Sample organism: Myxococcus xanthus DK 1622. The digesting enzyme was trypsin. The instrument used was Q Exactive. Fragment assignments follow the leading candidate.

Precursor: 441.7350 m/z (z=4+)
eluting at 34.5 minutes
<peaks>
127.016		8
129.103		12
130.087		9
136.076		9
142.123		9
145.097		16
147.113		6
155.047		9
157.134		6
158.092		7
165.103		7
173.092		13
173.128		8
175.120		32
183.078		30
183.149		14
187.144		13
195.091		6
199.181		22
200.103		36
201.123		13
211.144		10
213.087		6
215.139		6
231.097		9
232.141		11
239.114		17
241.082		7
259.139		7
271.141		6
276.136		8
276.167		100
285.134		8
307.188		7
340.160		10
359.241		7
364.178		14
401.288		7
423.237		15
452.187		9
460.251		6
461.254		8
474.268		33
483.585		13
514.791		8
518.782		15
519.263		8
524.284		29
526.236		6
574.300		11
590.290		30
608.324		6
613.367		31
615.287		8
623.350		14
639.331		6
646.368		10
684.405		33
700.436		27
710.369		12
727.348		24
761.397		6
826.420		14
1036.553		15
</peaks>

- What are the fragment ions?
  y1 +R = 175.120, y2 +T = 276.167, y5 +AQD = 590.290, y6 +H = 727.348, y6 2+ = 364.178, y7 +V = 826.420, y9 +PI = 1036.553, y9 2+ = 518.782, y12 3+ +HFQ = 483.585, b2 +LT = 215.139, y1-NH3 = 158.092, y2-NH3 = 259.139, y10-NH3 2+ = 574.300, b6-H2O = 710.369, a2 = 187.144, internal-TTH = 340.160, internal-HAQD = 452.187, internal-PIVHAQ = 646.368

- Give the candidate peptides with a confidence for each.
  1) LTTHFQPIVHAQDTR: 0.99